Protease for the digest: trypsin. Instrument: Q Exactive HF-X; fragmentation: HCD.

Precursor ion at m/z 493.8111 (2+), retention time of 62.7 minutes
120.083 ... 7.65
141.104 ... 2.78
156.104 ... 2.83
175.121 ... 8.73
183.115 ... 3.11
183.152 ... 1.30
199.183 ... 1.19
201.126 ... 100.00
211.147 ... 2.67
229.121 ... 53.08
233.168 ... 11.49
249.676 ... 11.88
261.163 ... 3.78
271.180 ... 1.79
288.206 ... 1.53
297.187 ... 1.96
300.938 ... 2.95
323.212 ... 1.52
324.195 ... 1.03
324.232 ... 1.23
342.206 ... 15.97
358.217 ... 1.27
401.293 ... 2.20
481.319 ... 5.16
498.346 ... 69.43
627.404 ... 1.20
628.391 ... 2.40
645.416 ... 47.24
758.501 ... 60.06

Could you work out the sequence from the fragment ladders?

Taking the precursor at m/z 493.8111 with its charge of 2+, we get a neutral mass of 985.608 Da.

y ladder, starting at 19.018 for water plus a proton, read from the C-terminus:
y1 175.121: +156.103 = R
y2 288.206: +113.085 = L/I
y3 401.293: +113.087 = L/I
y4 498.346: +97.053 = P
y5 645.416: +147.070 = F
y6 758.501: +113.085 = L/I
From: last y ion; to: whole peptide (MH+); difference: 228.11 = a gap consistent with D + L/I, or E + V

b ladder from the N-terminus, baseline proton = 1.007:
b2 229.121: +228.114 = a gap consistent with D + L/I, or E + V
b3 342.206: +113.085 = L/I

Combined: <228.114>LFPLLR. These steps give only the mass of each gap. Read L as L or I.

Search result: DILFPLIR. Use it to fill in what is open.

Gap 228.114 -> DI (228.111)
The peptide's calculated mass is 985.596 Da.

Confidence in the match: very strong, 99%
Assignments: y1 (175.121) | y2 (288.206) | y3 (401.293) | y4 (498.346) | y4++ (249.676) | y5 (645.416) | y5++ (323.212) | y6 (758.501) | b2 (229.121) | b3 (342.206) | y2-NH3 (271.180) | y4-NH3 (481.319) | y5-NH3 (628.391) | b3-H2O (324.195) | a2 (201.126) | internal PL-CO (183.152) | internal PL (211.147) | internal LF-CO (233.168) | internal LF (261.163) | internal PLI (324.232) | internal LFP (358.217) | immonium F (120.083)